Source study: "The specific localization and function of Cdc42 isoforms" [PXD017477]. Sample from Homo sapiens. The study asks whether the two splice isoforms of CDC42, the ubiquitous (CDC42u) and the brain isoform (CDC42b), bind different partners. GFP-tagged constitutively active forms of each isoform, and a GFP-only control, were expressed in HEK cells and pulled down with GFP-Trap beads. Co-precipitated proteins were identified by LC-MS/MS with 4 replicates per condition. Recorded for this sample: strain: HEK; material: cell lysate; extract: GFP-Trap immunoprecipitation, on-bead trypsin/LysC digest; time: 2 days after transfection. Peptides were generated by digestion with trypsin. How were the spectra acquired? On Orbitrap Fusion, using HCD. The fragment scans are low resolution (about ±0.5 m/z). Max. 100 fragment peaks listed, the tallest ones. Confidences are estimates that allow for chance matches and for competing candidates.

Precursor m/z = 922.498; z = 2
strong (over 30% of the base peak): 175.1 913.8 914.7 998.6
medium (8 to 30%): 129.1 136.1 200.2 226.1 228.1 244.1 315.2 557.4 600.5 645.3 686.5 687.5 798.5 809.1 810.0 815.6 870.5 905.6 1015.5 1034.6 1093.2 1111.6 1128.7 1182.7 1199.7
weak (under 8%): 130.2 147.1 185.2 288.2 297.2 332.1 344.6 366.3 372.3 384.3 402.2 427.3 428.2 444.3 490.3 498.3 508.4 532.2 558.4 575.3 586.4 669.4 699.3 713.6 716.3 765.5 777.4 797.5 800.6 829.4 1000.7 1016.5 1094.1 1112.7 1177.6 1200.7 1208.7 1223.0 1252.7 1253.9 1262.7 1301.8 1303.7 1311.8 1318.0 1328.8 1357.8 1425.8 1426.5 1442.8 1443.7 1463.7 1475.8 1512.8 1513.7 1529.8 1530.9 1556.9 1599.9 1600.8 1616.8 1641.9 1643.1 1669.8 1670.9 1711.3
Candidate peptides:
#1 NLSSNEAISLEEIRIR 99%
Formula: C77H134N24O28; Monoisotopic mass: 1842.9799 Da; Share of listed intensity explained: 64%; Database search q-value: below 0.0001; Protein match: DNA-dependent protein kinase catalytic subunit (PRKDC, P78527); Species: Homo sapiens; Neutral mass: 1842.981 Da; Stretches of unproven order: N1-L2, S9-L10
Annotation:
y1: 175.1
y2: 288.2
y3: 444.3
y4: 557.4
y5: 686.5
y6: 815.6
y8: 1015.5
y8^2+: 508.4
y9: 1128.7
y10: 1199.7
y10^2+: 600.5
y11: 1328.8
y12: 1442.8
y13: 1529.8
y13^2+: 765.5
y14: 1616.8
y14^2+: 809.1
b2: 228.1
b3: 315.2
b4: 402.2
b6: 645.3
b7: 716.3
b8: 829.4
b14: 1556.9
b15: 1669.8
y3-NH3: 427.3
y5-NH3: 669.4
y6-H2O: 797.5
y6-NH3: 798.5
y8-NH3: 998.6
y9-NH3: 1111.6
y10-NH3: 1182.7
y11-NH3: 1311.8
y12-NH3: 1425.8
y13-NH3: 1512.8
y14-NH3: 1599.9
b3-H2O: 297.2
b4-H2O: 384.3
b5-H2O: 498.3
b7-NH3: 699.3
a2: 200.2
a15: 1641.9
parent-H2O^2+: 913.8
y4 M+1: 558.4
y8 M+1: 1016.5
y9-NH3 M+1: 1112.7
y10 M+1: 1200.7
y12 M+1: 1443.7
y13-NH3 M+1: 1513.7
y13 M+1: 1530.9
y14-NH3 M+1: 1600.8
b15 M+1: 1670.9